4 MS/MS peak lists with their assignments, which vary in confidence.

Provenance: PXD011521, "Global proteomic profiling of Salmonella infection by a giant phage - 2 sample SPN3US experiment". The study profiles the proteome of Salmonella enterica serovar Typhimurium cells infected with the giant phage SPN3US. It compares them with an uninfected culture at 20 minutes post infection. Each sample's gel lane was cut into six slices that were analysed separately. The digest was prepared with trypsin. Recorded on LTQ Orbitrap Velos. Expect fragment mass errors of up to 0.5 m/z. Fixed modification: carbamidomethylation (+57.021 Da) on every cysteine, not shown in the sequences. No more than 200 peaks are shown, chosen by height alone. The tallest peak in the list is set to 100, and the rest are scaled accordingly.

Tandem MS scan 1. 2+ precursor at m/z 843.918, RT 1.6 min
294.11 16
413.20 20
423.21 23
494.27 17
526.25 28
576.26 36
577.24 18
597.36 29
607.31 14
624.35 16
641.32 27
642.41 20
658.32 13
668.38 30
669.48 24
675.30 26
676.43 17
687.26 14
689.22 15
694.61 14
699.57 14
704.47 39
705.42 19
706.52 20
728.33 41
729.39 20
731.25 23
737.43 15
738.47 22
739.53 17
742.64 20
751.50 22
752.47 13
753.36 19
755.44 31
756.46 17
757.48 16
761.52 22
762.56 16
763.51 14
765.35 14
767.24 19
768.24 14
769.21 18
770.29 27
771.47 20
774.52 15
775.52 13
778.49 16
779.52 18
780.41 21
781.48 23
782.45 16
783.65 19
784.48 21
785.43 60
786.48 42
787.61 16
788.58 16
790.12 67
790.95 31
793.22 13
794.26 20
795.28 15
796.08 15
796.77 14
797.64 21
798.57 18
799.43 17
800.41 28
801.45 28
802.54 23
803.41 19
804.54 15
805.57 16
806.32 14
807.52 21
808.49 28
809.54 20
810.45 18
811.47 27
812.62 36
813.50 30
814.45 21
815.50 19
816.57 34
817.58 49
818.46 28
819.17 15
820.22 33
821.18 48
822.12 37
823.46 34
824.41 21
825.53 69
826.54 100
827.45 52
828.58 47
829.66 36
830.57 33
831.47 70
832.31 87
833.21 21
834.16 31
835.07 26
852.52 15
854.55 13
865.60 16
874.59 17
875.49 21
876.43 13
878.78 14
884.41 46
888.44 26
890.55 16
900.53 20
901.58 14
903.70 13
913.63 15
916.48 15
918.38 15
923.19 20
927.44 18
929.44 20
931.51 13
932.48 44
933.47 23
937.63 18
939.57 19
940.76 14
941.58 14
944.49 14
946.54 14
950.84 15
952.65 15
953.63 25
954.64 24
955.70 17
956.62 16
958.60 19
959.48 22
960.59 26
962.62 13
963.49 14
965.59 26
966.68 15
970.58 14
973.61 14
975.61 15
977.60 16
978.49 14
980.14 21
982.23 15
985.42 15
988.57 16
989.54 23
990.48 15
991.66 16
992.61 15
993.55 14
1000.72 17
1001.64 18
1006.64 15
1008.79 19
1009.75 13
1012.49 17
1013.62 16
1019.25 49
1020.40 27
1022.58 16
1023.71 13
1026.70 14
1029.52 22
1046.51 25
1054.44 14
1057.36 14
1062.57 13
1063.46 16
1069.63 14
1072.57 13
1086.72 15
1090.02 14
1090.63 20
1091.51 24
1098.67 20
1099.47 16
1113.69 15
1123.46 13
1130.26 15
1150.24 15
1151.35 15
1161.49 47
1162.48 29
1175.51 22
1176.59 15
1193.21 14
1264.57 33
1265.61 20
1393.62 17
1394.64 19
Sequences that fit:
* (ac)-LADAIAASFGSFAEFK: leaning
Identified fragments: y2 = 294.11, b4 = 413.20, y3 = 423.21, y4 = 494.27, b5 = 526.25, b6 = 597.36, y5 = 641.32, b7 = 668.38, y6 = 728.33, y6 M+1 = 729.39, b8 = 755.44, b8 M+1 = 756.46, y7 = 785.43, b9-H2O = 884.41, y8 = 932.48, y8 M+1 = 933.47, b10 = 959.48, y9 = 1019.25, y9 M+1 = 1020.40, b11 = 1046.51, y10 = 1090.63, y11 = 1161.49, y11 M+1 = 1162.48, b13 = 1264.57, b13 M+1 = 1265.61, b14 = 1393.62

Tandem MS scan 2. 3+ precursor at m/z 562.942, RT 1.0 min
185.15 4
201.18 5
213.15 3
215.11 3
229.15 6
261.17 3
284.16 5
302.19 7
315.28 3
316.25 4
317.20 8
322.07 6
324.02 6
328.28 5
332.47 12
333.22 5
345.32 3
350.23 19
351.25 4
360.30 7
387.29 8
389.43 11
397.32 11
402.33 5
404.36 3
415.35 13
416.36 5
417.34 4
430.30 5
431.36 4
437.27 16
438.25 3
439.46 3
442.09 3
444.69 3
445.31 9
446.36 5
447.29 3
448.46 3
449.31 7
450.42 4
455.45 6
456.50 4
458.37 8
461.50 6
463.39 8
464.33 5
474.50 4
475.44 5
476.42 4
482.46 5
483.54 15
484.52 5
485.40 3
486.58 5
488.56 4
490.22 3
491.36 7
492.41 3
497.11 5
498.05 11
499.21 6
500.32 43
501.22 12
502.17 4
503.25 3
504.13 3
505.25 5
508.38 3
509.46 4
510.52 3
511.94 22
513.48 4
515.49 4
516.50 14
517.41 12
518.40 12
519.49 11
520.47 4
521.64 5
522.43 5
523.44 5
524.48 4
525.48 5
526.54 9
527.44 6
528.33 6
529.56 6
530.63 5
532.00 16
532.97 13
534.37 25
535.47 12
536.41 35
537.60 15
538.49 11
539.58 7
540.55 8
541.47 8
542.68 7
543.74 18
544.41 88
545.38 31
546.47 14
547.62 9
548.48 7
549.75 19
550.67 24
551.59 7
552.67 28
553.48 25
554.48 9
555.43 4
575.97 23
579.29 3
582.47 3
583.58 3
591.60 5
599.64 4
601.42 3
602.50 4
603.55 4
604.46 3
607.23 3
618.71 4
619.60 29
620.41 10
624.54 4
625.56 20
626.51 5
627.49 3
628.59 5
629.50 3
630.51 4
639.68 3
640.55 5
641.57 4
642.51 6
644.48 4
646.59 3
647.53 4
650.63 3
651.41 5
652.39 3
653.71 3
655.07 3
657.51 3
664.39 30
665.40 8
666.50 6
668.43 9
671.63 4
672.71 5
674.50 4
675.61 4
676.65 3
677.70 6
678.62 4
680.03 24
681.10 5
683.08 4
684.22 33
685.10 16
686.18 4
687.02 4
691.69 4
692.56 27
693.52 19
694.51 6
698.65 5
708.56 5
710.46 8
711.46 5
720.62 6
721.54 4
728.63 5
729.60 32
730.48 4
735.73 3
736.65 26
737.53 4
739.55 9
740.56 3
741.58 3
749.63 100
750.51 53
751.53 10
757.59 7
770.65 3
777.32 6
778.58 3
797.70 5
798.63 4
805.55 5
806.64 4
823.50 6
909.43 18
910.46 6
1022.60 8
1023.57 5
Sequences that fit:
* DLVTDHDIIQVDM(ox)R picked at isotope +1: confident
Calculated monoisotopic mass: 1684.8090 Da
Residues the ladder does not order: D1-L2, T4-D5, H6-I8, D12-R14
Identified fragments: b3 = 328.28, y3 = 437.27, y3 M+1 = 438.25, b9++ = 511.94, y4 = 536.41, y4 M+1 = 537.60, b5 = 544.41, b5 M+1 = 545.38, b10++ = 575.97, b11++ = 625.56, y5 = 664.39, y5 M+1 = 665.40, y11++ = 680.03, y12++ = 729.60, b8 = 909.43, b8 M+1 = 910.46, b9 = 1022.60, b9 M+1 = 1023.57

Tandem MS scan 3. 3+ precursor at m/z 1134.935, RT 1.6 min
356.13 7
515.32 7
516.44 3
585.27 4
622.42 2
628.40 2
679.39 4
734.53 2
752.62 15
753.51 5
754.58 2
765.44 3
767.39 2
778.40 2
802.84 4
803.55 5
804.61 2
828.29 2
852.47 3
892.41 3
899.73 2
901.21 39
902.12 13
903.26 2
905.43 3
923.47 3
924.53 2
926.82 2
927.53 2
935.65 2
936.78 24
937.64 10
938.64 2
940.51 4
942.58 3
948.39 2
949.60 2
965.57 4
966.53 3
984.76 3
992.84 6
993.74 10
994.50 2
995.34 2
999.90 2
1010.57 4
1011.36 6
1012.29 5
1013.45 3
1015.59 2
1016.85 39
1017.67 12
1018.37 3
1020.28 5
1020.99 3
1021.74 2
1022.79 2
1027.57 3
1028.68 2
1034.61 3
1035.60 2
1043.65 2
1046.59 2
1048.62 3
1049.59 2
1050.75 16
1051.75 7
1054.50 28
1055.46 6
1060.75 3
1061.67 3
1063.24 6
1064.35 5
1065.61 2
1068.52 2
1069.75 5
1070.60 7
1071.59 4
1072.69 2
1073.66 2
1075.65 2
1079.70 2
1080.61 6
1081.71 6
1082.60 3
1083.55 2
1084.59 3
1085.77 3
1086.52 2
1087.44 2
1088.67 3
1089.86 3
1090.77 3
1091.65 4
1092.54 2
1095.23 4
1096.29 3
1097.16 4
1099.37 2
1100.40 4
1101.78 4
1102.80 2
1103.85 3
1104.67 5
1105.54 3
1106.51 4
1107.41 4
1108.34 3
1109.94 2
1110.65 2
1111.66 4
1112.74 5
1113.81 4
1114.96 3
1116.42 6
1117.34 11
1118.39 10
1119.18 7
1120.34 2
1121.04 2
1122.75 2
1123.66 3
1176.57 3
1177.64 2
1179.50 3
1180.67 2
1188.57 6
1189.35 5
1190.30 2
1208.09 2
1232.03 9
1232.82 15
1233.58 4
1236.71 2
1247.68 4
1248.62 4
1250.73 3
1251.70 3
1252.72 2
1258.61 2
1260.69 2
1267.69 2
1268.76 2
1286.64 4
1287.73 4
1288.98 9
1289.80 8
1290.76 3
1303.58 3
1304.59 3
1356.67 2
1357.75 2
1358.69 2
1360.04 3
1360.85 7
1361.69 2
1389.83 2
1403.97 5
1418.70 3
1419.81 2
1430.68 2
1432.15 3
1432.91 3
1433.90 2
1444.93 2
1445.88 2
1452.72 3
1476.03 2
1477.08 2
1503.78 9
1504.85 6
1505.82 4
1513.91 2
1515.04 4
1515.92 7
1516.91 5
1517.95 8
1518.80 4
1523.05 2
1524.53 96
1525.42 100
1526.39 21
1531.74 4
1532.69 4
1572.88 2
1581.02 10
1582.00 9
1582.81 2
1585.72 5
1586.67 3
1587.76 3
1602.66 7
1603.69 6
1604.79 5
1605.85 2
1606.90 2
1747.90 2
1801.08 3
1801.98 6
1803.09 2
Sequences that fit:
* NQLPSGSE(me)LSLYDIAPVTPGVAVDLSHIPTAVK: fairly confident
Calculated monoisotopic mass: 3401.8082 Da
Residues the ladder does not order: N1-Q2, P4-E8, S10-Y12, P16-T18, P19-V21, A22-V23, L25-S26, P29-K33
Identified fragments: b3 = 356.13, y5 = 515.32, y5 M+1 = 516.44, y6 = 628.40, y15++ = 752.62, y7 = 765.44, y18++ = 901.21, y19++ = 936.78, b9 = 940.51, y9 = 965.57, y9 M+1 = 966.53, y30+++ = 1016.85, y21++ = 1050.75, y31+++ = 1054.50, y10 = 1080.61, y24++ = 1232.03, y12 = 1250.73, y12 M+1 = 1251.70, y25++ = 1288.98, b12 = 1303.58, b12 M+1 = 1304.59, b13 = 1418.70, b13 M+1 = 1419.81, y15 = 1503.78, y15 M+1 = 1504.85, y30++ = 1524.53, b14 = 1531.74, b14 M+1 = 1532.69, y31++ = 1581.02, y18 = 1801.08

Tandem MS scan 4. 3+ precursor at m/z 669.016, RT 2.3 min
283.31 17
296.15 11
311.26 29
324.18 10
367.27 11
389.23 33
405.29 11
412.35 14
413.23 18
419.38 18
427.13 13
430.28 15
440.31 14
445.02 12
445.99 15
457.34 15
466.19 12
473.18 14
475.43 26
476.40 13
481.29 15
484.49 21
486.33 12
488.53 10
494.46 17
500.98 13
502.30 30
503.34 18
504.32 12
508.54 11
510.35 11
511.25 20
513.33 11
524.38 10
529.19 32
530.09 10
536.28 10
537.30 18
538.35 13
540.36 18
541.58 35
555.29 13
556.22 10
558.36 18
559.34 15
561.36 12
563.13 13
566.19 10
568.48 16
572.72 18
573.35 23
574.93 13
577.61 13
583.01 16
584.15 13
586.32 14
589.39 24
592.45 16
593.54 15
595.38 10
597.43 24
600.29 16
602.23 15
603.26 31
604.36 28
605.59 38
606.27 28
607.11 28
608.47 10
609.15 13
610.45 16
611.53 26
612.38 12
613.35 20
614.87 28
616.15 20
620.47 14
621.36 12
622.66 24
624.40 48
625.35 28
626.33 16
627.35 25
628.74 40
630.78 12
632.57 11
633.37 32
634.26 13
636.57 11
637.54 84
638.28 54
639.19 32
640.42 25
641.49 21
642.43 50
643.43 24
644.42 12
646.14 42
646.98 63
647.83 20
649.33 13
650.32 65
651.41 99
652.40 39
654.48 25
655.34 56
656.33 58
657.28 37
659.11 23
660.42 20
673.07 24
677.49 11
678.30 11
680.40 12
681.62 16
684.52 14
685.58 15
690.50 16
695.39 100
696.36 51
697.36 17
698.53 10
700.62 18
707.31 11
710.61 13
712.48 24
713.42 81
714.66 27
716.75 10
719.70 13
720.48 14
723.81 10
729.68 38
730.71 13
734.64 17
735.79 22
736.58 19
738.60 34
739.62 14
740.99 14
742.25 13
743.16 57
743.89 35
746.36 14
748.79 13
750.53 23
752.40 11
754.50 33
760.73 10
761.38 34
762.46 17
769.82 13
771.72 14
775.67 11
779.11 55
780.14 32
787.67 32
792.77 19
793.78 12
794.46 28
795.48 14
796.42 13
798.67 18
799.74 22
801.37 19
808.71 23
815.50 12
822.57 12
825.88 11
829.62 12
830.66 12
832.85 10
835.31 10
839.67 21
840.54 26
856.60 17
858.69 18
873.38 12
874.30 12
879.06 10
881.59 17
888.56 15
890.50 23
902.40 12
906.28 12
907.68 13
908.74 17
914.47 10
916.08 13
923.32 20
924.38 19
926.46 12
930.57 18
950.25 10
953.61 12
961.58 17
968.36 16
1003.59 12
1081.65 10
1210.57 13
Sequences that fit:
* ASASLVLAGCIAEGTTIVDR picked at isotope +1: leaning
* ASASLVLAGCIAEGTTLVDR picked at isotope +1: doubtful
I/L variants: identical fragment masses.
Identified fragments, assuming the first: y3 = 389.23, b5 = 430.28, y4 = 502.30, b6 = 529.19, b6 M+1 = 530.09, y5 = 603.26, b7 = 642.43, b7 M+1 = 643.43, y12++ = 646.14, b8 = 713.42, y14++ = 738.60, y7 = 761.38, y7 M+1 = 762.46, y8 = 890.50, b10 = 930.57, y9 = 961.58